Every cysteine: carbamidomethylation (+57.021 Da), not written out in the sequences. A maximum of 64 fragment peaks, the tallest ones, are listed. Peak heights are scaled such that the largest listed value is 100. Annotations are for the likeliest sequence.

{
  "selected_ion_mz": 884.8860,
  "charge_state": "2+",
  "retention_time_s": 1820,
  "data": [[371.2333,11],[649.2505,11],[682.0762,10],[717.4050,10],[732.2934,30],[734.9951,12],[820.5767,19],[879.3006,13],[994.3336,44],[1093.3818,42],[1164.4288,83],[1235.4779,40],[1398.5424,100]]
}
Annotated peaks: b4 371.23, y5 649.25, y7 879.30, y8 994.33, y10 1164.43, y11 1235.48, y12 1398.54
Sequence: TAVVYAAVDDDDDDER
Assignment confidence: high
Modifications: none; Molecular formula: C72H109N19O33; Calculated monoisotopic mass: 1767.7435 Da; Explained intensity: 71%; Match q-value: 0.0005; Precursor neutral mass: 1767.757 Da; Order not fixed by the main ion series: T1-V4, A7-V8, D12-R16

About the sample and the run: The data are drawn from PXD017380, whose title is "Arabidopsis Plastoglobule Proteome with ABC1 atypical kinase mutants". The origin of the sample is Arabidopsis thaliana. Sample details: strain: Col-0; time: 2.5 weeks growth; medium: soil, 16 hour photoperiod. Protease used: trypsin. The data come from Q Exactive.